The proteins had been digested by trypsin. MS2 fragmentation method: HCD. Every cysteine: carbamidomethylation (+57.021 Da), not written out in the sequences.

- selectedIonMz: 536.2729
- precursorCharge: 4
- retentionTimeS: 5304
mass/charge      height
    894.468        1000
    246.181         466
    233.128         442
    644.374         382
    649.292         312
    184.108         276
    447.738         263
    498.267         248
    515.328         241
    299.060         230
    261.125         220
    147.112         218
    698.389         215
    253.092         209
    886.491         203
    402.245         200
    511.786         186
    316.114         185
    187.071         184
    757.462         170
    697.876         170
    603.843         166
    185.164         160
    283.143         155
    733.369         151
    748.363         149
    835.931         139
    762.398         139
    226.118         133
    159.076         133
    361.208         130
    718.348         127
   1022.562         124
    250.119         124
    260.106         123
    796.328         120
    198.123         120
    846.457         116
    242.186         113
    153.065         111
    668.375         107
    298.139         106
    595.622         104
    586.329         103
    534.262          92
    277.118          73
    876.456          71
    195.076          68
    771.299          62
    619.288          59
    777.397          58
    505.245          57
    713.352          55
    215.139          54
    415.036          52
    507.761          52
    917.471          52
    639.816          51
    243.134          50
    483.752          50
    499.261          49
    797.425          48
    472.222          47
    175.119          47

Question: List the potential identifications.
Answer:
1. NPPYFEGMALKPEAVHDVK | 0.99

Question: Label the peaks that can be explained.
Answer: y1 (147.112), y2 (246.181), y3 (361.208), y4 (498.267), y6 (668.375), y8 (894.468), y8(2+) (447.738), y9 (1022.562), y9(2+) (511.786), y11(2+) (603.843), y13(2+) (697.876), y14(2+) (762.398), y15(2+) (835.931), y16(2+) (917.471), y18(4+) (507.761), b4 (472.222), b5 (619.288), y8-18 (876.456), b2-17 (195.076), a2 (184.108), internal-GMA (260.106), internal-PEA (298.139), internal-PPYF (505.245), internal-PEAVHD (649.292)
Likely also present: GEELEILNR/2 at m/z 536.79, with y1 (175.119), b2 (187.071), b3 (316.114), y3 (402.245), y4 (515.328), y5 (644.374), y6 (757.462)